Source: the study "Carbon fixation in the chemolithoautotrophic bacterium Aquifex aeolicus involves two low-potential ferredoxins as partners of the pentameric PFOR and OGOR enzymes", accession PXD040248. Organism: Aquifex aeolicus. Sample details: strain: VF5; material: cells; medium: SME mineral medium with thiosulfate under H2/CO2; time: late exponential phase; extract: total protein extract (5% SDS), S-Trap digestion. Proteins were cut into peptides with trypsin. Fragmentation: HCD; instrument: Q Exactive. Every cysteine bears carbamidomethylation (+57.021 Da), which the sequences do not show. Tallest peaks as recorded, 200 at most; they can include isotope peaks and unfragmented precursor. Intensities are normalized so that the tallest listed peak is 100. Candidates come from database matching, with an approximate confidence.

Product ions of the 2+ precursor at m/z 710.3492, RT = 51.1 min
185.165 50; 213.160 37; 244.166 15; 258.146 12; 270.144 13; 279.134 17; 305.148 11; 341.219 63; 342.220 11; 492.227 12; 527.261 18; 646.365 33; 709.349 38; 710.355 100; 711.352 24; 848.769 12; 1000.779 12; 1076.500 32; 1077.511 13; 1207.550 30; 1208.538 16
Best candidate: VIMYDATVHENK
Posterior probability: 0.90
Other possibilities: -
Mods: none | Calculated monoisotopic mass: 1418.6864 Da | Share of listed intensity explained: 49% | Backbone bonds with an ion: 3 of 11 | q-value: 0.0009 | Protein's organism: Aquifex aeolicus | Precursor neutral mass: 1418.684 Da
What each peak is: parent^2 = 710.355; a2 = 185.165; b2 = 213.160; y9 = 1076.500; y10 = 1207.550; y4 = 527.261; y9 13C = 1077.511